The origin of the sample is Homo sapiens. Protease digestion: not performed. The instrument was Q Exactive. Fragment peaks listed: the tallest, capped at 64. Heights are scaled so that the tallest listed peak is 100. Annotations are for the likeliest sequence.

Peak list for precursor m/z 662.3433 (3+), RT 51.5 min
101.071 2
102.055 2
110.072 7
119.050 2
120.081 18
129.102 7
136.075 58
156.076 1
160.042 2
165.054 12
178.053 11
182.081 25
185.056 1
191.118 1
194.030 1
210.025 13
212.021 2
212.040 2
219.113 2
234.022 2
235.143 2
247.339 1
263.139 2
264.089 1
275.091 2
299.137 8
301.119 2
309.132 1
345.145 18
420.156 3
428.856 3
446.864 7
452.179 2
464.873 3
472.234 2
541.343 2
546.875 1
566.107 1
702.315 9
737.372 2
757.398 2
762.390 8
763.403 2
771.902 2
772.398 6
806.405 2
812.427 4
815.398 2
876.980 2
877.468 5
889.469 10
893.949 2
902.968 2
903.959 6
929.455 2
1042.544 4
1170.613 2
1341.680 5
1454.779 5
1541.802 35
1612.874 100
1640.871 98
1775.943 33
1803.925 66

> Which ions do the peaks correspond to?
  1612.874 a16
  1640.871 b16
  1803.925 b17
  136.075 Imm-Y
  1541.802 b15
  1775.943 a17
  182.081 y1
  345.145 y2
  702.315 b8
  762.390 b15-18^2+
  1341.680 b13
  1454.779 b14
  1042.544 y8
  812.427 b16-17^2+
  101.071 Imm-Q
  815.398 b9
  1170.613 y9
  263.139 int(VY)
  893.949 b17-17^2+
  472.234 b10^2+
  102.055 Imm-E
  235.143 int(VY-28)

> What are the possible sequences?
GSDRGASALQLERISVYY
Confidence: 99%